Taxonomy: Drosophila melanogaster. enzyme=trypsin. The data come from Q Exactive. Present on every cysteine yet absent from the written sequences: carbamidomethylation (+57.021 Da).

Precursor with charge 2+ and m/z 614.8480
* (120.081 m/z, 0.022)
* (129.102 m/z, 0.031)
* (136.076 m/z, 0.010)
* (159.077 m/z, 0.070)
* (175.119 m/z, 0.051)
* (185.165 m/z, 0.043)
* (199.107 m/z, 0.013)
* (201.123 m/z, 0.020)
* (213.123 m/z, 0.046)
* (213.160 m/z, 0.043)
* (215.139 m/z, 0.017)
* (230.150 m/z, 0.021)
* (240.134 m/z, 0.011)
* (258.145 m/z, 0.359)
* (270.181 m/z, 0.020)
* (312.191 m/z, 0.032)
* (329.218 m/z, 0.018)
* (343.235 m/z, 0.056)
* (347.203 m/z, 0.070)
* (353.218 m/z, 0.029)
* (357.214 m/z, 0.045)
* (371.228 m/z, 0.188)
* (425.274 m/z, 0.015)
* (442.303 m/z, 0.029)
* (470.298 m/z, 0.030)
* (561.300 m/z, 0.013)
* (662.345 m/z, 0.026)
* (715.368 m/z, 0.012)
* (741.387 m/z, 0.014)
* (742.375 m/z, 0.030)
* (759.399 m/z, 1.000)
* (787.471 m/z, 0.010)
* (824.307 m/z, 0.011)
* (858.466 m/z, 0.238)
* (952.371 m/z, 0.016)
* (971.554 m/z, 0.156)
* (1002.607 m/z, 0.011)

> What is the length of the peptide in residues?
It contains 12 residues.

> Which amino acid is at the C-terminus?
Residue: arginine (R).

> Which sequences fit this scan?
TGVIVPTVDTAR
Estimated confidence: 0.99

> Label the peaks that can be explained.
{"y7": 759.399, "b3": 258.145, "y8": 858.466, "b4": 371.228, "y9": 971.554, "y3": 347.203, "b2": 159.077, "a4": 343.235, "y1": 175.119, "int VI": 213.160, "int VI-CO": 185.165, "b5": 470.298, "y7-NH3": 742.375, "a5": 442.303, "b4-H2O": 353.218, "y6": 662.345, "a3": 230.150, "int GVI": 270.181, "int TV": 201.123, "y7-H2O": 741.387, "int PT": 199.107, "y5": 561.300, "b3-H2O": 240.134}

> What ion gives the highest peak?
mz=759.399; ion=y7; description=the last 7 residues (PTVDTAR), charge 1+

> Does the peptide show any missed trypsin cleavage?
No missed cleavages.